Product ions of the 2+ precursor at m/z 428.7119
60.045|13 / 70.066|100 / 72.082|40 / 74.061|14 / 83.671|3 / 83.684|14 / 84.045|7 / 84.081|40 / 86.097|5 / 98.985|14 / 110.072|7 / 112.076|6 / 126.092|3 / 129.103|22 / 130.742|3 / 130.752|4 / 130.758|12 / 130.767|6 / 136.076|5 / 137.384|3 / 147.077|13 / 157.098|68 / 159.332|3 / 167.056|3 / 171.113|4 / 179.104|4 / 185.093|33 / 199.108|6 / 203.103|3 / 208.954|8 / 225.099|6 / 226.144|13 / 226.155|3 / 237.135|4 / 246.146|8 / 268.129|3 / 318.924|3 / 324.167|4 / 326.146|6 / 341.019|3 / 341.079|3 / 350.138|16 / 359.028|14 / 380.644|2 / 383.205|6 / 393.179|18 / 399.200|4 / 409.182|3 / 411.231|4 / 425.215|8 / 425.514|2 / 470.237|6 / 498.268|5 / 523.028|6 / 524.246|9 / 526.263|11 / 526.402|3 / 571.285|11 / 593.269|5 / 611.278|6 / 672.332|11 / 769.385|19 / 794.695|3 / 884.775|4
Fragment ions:
y2 +GA	147.077
y3 +V	246.146
y4 +H	383.205
y5 +S	470.237
y6 +T	571.285
y7 +T	672.332
y8 +P	769.385
b2 +SP	185.093
b6	611.278
b3-H2O	268.129
b6-H2O	593.269
a1	60.045
a2	157.098
internal PT-CO	171.113
internal PT	199.108
internal TT	203.103
internal SH	225.099
internal HV	237.135
internal SHV	324.167
internal TSH	326.146
internal TSHV	425.215
internal PTTSH	524.246
P immonium	70.066
V immonium	72.082
T immonium	74.061
H immonium	110.072
Matches:
* SPTTSHVGA	0.99
Formula: C35H57N11O14
Mass error: +0.7 ppm
Matched intensity: 59%
Species: Homo sapiens

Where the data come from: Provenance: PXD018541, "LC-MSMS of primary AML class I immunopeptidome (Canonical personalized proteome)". Sample from Homo sapiens. Sample conditions: material: leukemic blasts; clinical group: acute myeloid leukemia; extract: MHC class I peptides. Measurement was carried out with no protease digestion. Spectra from Q Exactive HF.